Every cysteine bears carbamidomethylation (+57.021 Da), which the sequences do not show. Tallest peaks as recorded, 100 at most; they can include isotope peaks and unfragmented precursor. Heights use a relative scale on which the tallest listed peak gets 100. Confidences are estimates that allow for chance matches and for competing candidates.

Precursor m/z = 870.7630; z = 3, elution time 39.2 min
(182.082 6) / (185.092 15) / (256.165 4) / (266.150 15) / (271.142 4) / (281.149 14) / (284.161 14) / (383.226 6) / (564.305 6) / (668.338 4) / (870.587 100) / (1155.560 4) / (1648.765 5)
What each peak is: y1 at 182.082, y2 at 281.149, y5 at 564.305, b3 at 271.142, b7 at 668.338, b11 at 1155.560, internal-PSV-H2O at 266.150, internal-PSV at 284.161
Potential peptides:
1. AAQKGPDTEEKPHDETAQLPSVVY (90%)
Formula: C113H176N30O41; Calculated monoisotopic mass: 2609.2609 Da; Share of listed intensity explained: 34%; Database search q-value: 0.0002; Observed mass: 2609.267 Da; Order not shown by the fragments: A1-Q3, K4-D7, T8-K11, P12-L19, P20-V22

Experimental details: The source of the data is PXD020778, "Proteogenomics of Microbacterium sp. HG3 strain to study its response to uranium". The sample was taken from Microbacterium sp. Sample details: strain: HG3. Proteolysis was carried out with trypsin. Instrument: Q Exactive HF.